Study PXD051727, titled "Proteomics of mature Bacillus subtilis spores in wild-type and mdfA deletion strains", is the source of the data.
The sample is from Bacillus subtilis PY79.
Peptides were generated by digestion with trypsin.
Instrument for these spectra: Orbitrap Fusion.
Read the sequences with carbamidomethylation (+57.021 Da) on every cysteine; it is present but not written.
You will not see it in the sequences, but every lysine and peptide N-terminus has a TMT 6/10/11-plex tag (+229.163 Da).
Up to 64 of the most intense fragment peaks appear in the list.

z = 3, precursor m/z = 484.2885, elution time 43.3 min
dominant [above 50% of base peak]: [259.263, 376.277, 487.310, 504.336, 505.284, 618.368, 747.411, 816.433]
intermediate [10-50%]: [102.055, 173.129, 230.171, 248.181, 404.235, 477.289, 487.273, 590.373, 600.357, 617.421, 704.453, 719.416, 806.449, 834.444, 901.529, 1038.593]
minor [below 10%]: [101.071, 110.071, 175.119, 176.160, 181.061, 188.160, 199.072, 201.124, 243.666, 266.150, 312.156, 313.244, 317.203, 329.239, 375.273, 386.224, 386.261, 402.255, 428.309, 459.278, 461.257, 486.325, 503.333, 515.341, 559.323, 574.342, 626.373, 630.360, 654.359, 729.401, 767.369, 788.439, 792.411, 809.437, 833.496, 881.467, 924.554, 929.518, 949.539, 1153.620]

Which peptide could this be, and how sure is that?
- SSTLESLQK, probability 0.99

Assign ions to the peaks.
376.277 -> y1 | 504.336 -> y2 | 617.421 -> y3 | 704.453 -> y4 | 833.496 -> y5 | 317.203 -> b1 | 404.235 -> b2 | 505.284 -> b3 | 618.368 -> b4 | 747.411 -> b5 | 834.444 -> b6 | 486.325 -> y2-H2O | 487.310 -> y2-NH3 | 559.323 -> y8-NH3++ | 386.224 -> b2-H2O | 487.273 -> b3-H2O | 600.357 -> b4-H2O | 729.401 -> b5-H2O | 816.433 -> b6-H2O | 929.518 -> b7-H2O | 477.289 -> a3 | 590.373 -> a4 | 719.416 -> a5 | 806.449 -> a6 | 173.129 -> SL-CO internal | 201.124 -> SL internal | 101.071 -> Imm-Q | 102.055 -> Imm-E | 230.171 -> tag ion